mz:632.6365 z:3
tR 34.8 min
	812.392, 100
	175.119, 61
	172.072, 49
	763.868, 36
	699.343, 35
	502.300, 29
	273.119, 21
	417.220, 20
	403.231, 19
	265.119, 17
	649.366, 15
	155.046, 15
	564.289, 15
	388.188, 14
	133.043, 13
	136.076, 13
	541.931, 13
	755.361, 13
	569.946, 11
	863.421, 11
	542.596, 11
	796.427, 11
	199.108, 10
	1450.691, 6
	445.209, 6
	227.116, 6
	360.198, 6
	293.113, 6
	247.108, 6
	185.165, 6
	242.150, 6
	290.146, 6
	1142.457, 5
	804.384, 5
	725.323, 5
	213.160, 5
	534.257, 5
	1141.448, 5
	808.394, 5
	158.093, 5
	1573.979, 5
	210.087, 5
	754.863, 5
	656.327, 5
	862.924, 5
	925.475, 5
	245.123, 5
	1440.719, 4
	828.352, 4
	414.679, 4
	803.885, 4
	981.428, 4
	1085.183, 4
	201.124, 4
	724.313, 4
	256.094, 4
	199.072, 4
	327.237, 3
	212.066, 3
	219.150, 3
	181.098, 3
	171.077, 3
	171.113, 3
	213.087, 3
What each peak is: y1 175.12 | y2 290.15 | y3 403.23 | y4 502.30 | y5 649.37 | y6 796.43 | y7 925.48 | y11^2 699.34 | y12^2 763.87 | y13^2 812.39 | y13^3 541.93 | y14^2 862.92 | b2 172.07 | b3 273.12 | b14^2 803.89 | y1-NH3 158.09 | y12-H2O^2 754.86 | y12-NH3^2 755.36 | b2-NH3 155.05 | b3-NH3 256.09 | a3 245.12 | int(TP-CO) 171.11 | int(TP-H2O) 181.10 | int(VI-CO) 185.17 | int(TP) 199.11 | int(VI) 213.16 | b14^2 13C 804.38
Hits:
- GNTPESNRDEFFVIDR (99%)
Modifications: none
Precursor mass error: +3.5 ppm
Explained intensity: 65%
Protein: FAT atypical cadherin 1 (Fat1, A0A1L1SQU7)
Protein positions: 2765-2780
Observed mass: 1894.888 Da
Stretches of unproven order: G1-N2, S6-D9

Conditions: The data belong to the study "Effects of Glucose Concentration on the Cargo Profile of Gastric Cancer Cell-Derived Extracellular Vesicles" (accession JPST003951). The analysed material came from Mus musculus. The sample: strain: GAN-KP gastric cancer cells; material: extracellular vesicles from conditioned medium. Proteins were subjected to digestion with trypsin. The mass spectrometer used for acquisition was Q Exactive.